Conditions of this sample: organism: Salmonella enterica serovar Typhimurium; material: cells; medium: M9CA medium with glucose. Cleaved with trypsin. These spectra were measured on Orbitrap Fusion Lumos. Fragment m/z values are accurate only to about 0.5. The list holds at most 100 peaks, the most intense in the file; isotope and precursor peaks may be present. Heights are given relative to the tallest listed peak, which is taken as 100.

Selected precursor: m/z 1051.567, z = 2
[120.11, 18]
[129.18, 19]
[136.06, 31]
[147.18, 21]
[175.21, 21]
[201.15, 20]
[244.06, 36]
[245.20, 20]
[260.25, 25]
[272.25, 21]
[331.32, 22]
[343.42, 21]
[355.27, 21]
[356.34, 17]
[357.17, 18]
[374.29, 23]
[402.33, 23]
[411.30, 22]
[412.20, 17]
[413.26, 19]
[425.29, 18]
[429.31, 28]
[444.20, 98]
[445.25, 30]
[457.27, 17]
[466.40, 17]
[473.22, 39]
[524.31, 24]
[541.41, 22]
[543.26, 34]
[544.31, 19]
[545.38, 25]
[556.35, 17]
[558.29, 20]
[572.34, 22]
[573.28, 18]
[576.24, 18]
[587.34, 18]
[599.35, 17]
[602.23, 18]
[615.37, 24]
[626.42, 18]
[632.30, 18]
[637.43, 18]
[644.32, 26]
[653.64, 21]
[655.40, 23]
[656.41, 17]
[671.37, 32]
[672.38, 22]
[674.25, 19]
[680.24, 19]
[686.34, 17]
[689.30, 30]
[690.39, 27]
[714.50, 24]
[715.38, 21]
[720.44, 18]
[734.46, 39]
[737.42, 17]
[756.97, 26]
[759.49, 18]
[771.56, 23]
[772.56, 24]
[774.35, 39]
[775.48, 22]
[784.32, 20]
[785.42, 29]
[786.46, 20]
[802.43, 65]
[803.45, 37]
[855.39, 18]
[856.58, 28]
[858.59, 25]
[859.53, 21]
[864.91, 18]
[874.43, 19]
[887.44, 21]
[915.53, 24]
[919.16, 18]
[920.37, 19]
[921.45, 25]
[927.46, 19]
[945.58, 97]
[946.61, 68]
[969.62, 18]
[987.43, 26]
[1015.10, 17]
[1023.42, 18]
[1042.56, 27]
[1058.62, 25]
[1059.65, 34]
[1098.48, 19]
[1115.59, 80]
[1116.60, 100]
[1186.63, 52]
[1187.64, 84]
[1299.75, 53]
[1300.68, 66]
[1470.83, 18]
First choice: M[+15.9949]LLADAEARISLLESAAGVR (high)
Formula: C89H156N26O30S
Share of listed intensity explained: 25%
Bonds covered: 11 of 19
Stretches of unproven order: M1-L2, D5-R9, I10-S11, E14-S15, G18-V19
Ion assignments: y1 = 175.21; y3 = 331.32; y4 = 402.33; y5 = 473.22; y7 = 689.30; y8 = 802.43; y9 = 915.53; y11 = 1115.59; y11^2 = 558.29; y17^2 = 864.91; y18^2 = 921.45; b3 = 374.29; b4 = 445.25; b9 = 987.43; b11 = 1187.64; b12 = 1300.68; y8-NH3 = 785.42; a1 = 120.11; precursor-H2O^2 = 1042.56; y8 M+1 = 803.45